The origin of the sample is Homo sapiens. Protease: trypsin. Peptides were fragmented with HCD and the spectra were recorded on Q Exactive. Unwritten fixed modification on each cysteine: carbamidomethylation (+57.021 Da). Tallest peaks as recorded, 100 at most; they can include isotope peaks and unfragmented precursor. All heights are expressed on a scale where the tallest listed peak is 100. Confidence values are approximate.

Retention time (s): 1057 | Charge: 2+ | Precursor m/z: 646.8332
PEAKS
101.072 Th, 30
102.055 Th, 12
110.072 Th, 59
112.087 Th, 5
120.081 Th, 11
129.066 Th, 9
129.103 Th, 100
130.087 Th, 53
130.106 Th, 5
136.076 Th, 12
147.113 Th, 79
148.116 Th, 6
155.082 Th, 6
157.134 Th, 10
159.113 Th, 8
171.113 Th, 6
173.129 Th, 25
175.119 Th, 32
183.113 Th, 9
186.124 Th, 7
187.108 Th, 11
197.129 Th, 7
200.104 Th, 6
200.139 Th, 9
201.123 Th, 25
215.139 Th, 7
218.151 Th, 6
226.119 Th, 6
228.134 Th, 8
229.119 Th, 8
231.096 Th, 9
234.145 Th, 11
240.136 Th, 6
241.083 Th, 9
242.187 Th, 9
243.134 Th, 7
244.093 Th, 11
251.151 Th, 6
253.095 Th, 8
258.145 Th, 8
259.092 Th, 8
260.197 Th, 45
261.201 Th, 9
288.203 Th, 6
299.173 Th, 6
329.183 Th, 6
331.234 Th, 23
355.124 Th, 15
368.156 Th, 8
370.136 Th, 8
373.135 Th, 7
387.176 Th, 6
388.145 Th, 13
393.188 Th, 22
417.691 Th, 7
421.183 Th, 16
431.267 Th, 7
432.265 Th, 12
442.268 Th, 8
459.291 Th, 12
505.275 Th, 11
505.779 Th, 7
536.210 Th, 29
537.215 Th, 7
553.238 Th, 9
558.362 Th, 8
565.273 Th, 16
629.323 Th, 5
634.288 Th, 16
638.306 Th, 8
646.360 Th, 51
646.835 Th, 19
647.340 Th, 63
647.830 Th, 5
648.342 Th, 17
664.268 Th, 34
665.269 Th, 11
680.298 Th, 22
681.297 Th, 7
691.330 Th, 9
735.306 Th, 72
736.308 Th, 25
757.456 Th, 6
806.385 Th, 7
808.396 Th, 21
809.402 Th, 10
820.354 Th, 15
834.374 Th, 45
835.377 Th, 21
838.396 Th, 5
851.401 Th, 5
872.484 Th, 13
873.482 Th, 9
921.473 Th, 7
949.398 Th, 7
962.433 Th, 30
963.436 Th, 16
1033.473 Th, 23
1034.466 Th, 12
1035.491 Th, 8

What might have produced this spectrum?
(pyro)-QATHDQAVQALK
Probability correct: 0.99

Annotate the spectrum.
101.072 -> Q immonium, 110.072 -> H immonium, 129.103 -> y1-H2O, 130.087 -> y1-NH3, 130.106 -> y1-H2O 13C, 147.113 -> y1, 148.116 -> y1 13C, 155.082 -> a2, 171.113 -> AV internal, 200.104 -> QA internal, 200.139 -> VQ-CO internal, 228.134 -> VQ internal, 242.187 -> y2-H2O, 244.093 -> DQ internal, 253.095 -> HD internal, 260.197 -> y2, 261.201 -> y2 13C, 299.173 -> QAV internal, 331.234 -> y3, 368.156 -> b7++, 393.188 -> a4, 417.691 -> b8++, 421.183 -> b4, 442.268 -> y4-NH3, 459.291 -> y4, 505.275 -> y9++, 505.779 -> y9++ 13C, 536.210 -> b5, 537.215 -> b5 13C, 558.362 -> y5, 565.273 -> b11-NH3++, 646.835 -> p++, 664.268 -> b6, 665.269 -> b6 13C, 735.306 -> b7, 736.308 -> b7 13C, 757.456 -> y7, 806.385 -> a8, 834.374 -> b8, 835.377 -> b8 13C, 872.484 -> y8, 873.482 -> y8 13C, 962.433 -> b9, 963.436 -> b9 13C, 1033.473 -> b10

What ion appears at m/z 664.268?
mz=664.268; ion=b6; description=the first 6 residues (QATHDQ), charge 1+

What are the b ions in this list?
b4, b5, b6, b7, b8, b9 and b10.

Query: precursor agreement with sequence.
From the calculated m/z, 646.8333, an error of -0.2 ppm follows.

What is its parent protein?
Beta-2-syntrophin (SNTB2, Q13425), residues 173 to 184.